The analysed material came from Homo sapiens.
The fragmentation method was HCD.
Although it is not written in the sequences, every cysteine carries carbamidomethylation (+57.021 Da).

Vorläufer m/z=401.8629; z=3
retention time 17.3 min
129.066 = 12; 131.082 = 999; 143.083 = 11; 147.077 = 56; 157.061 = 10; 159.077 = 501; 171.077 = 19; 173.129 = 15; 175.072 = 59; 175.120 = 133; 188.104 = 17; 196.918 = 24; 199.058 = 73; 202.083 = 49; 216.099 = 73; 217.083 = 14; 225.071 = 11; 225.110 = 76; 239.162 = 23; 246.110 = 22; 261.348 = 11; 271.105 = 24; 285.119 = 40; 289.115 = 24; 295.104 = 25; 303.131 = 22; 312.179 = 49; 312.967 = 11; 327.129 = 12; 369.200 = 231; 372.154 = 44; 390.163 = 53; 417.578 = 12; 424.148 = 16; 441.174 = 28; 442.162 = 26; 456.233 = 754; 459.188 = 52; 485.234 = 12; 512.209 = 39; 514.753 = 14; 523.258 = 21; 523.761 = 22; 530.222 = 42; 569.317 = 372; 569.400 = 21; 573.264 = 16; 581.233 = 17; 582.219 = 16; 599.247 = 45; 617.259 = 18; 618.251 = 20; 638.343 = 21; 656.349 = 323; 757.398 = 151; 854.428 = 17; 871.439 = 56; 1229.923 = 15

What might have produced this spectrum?
#1 SASSNTSLSGHR (0.99)

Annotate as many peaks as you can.
175.120 y1 +R
312.179 y2 +H
369.200 y3 +G
456.233 y4 +S
569.317 y5 +L
656.349 y6 +S
757.398 y7 +T
871.439 y8 +N
523.258 y10^2 +SS
159.077 b2 +SA
246.110 b3 +S
638.343 y6-18
530.222 b6-18
617.259 b7-18
131.082 a2
147.077 internal SS-28
157.061 internal SS-18
175.072 internal SS
188.104 internal NT-28
202.083 internal SN
216.099 internal NT
271.105 internal SSN-18
285.119 internal SNT-18
289.115 internal SSN
303.131 internal SNT
390.163 internal SSNT
523.761 y10^2+i